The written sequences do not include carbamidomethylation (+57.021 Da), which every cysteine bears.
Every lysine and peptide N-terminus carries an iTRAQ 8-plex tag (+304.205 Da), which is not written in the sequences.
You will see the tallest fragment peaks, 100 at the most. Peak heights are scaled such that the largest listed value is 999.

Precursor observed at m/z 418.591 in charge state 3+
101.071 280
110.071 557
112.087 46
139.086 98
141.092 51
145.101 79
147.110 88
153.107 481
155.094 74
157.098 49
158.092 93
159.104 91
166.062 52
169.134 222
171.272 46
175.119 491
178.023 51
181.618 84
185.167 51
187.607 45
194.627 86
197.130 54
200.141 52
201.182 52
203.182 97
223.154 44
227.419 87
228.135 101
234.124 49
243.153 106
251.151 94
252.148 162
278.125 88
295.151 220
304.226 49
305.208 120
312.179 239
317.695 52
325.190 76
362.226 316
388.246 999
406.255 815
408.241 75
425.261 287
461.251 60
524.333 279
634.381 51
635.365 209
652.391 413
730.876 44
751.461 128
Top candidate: TPVQVIHR - 0.99
Molecular formula: C49[13C]7H96N17[15N]O14
Bonds covered: 6 of 7
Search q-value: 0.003
Species: Capra hircus
Observed mass: 1252.751 Da
Order not shown by the fragments: T1-P2
Peaks accounted for:
immonium Q	101.071
immonium H	110.071
immonium R-NH3	112.087
y_1-NH3	158.092
internal PV-CO	169.134
y_1	175.119
internal PV	197.130
internal VQ-CO	200.141
internal IH-CO	223.154
internal VQ	228.135
internal IH	251.151
y_2-NH3	295.151
y_2	312.179
internal PVQ	325.190
y_3-NH3	408.241
y_3	425.261
y_4	524.333
y_5-NH3	635.365
y_5	652.391
y_6	751.461

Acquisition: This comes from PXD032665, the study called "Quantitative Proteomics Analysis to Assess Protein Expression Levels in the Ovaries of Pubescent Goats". The sample was taken from Capra hircus. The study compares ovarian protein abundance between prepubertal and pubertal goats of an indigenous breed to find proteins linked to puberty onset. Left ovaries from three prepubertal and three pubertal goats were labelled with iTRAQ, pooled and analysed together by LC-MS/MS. Digestion of the proteins employed trypsin. The mass spectrometer used for acquisition was Q Exactive HF.